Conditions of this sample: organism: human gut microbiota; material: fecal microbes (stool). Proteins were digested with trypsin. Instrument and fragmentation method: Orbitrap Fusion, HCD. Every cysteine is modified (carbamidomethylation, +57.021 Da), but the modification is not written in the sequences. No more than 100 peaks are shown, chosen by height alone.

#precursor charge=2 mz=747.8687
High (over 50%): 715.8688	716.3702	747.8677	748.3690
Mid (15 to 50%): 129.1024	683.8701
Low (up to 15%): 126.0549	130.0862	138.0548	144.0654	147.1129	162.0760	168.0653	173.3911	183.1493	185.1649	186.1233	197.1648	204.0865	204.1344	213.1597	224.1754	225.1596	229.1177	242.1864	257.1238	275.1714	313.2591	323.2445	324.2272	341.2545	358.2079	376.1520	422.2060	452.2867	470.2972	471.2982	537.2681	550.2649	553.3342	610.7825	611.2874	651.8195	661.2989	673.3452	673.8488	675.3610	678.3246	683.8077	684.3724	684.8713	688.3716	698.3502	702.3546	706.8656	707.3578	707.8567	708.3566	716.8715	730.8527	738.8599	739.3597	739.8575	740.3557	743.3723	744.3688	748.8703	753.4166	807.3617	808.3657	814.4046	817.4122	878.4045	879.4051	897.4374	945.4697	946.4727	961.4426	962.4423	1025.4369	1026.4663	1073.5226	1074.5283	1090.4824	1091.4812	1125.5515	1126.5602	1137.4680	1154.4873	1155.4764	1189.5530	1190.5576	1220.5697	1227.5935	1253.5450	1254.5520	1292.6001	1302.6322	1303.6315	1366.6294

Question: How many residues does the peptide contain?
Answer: A total of 13 residues.

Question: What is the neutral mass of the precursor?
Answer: The expression (m/z − 1.00728) × 2 evaluates to 1493.723 Da.

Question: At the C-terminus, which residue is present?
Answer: K (lysine).

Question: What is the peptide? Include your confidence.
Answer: {"KLVEM[Oxidation]AEQQM[Oxidation]AGK": "99%"}

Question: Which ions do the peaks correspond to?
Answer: prec 2+ 747.8677; prec-CH4SO 2+ 715.8688; prec 2+ M+1 748.3690; prec-CH4SO 2+ M+1 716.3702; y1-H2O 129.1024; prec 2+ M+2 748.8703; prec-CH4SO 2+ M+2 716.8715; y2 204.1344; y3 275.1714; prec-NH3 2+ 739.3597; b3 341.2545; y11-CH4SO 1189.5530; y10 1154.4873; y8 878.4045; y10-CH4SO 1090.4824; y9-CH4SO 961.4426; y9 1025.4369; y6 678.3246; y11 1253.5450; prec-NH3 2+ M+1 739.8575; b2 242.1864; y1 147.1129; y7 807.3617; y11-CH4SO M+1 1190.5576; b4 470.2972; b3-H2O 323.2445; b5-CH4SO 553.3342; y12-CH4SO 1302.6322; y12 1366.6294; b7 817.4122; y5 550.2649; y11 M+1 1254.5520; prec-H2O 2+ 738.8599; y4-CH4SO 358.2079; y2-H2O 186.1233; y8-CH4SO 814.4046; y4 422.2060; y10-CH4SO M+1 1091.4812; b9 1073.5226; y12-CH4SO M+1 1303.6315; b9 2+ 537.2681; prec-NH3 2+ M+2 740.3557; y8 M+1 879.4051; a3 313.2591; b4-H2O 452.2867; b8 945.4697; b8 M+1 946.4727; b6 688.3716; y7-CH4SO 743.3723; b2-H2O 224.1754; b2-NH3 225.1596; internal-VEM[Oxidation] 376.1520; b7-CH4SO 753.4166; y9-CH4SO M+1 962.4423; y7-CH4SO M+1 744.3688; b9 M+1 1074.5283; b10 2+ 610.7825; y6-NH3 661.2989; y1-NH3 130.0862; b10 2+ M+1 611.2874; b3-NH3 324.2272; y7 M+1 808.3657; b4 M+1 471.2982; b10 1220.5697

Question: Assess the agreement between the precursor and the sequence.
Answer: From the calculated m/z, 747.8682, an error of +0.7 ppm follows.

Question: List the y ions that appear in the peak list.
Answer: y1, y2, y3, y4, y5, y6, y7, y8, y9, y10, y11 and y12.

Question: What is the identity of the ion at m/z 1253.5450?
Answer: The m/z 1253.5450 peak is y11, meaning the last 11 residues (VEMAEQQMAGK), charge 1+.

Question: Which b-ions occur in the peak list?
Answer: b2, b3, b4, b6, b7, b8, b9 and b10.